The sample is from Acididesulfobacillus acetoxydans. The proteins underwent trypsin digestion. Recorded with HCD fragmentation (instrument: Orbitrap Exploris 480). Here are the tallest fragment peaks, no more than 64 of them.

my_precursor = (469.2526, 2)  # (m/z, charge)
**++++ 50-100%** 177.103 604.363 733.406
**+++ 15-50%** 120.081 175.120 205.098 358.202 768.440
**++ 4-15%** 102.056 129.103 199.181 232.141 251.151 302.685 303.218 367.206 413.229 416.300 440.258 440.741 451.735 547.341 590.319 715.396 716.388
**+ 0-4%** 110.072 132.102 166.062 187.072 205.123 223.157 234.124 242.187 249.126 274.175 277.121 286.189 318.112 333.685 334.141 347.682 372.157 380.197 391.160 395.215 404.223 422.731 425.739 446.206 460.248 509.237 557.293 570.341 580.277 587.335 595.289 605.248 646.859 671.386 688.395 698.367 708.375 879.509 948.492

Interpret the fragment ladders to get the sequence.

The precursor has m/z 469.2526 and charge 2+, which gives a neutral mass of 936.491 Da.

y ladder as read from the C-terminus, with water plus a proton (19.018) as the base:
y1 175.120: +156.102 = R
y2 303.218: +128.098 = K
y3 416.300: +113.082 = L/I
y4 547.341: +131.041 = M
y5 604.363: +57.022 = G
y6 733.406: +129.043 = E
From the last y ion to the whole peptide (MH+): 204.09 = a gap consistent with F + G

b series, read from the N-terminus, beginning at a proton (1.007):
b2 205.098: +204.091 = a gap consistent with F + G
b3 334.141: +129.043 = E
b4 391.160: +57.019 = G

Combined: [204.091 Da]EGMLKR. These steps give only the mass of each gap. Mass does not tell L from I, so L stands for either.

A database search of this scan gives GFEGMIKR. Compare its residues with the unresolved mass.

The gap of 204.091 is GF, calculated 204.090.
Its calculated mass is 936.485 Da, and the precursor gives 936.491.

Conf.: very strong
Annotation: {"177.103": "a2", "604.363": "y5", "733.406": "y6", "205.098": "b2", "120.081": "imm. F", "358.202": "y6-H2O²⁺", "175.120": "y1", "367.206": "y6²⁺", "715.396": "y6-H2O", "416.300": "y3", "102.056": "imm. E", "547.341": "y4", "440.741": "y7²⁺", "302.685": "y5²⁺", "303.218": "y2", "334.141": "b3", "249.126": "int. FE-CO", "460.248": "precursor-H2O²⁺", "587.335": "y5-NH3", "277.121": "int. FE", "286.189": "y2-NH3", "187.072": "int. EG", "318.112": "int. EGM", "274.175": "y4²⁺", "391.160": "b4", "242.187": "int. IK"}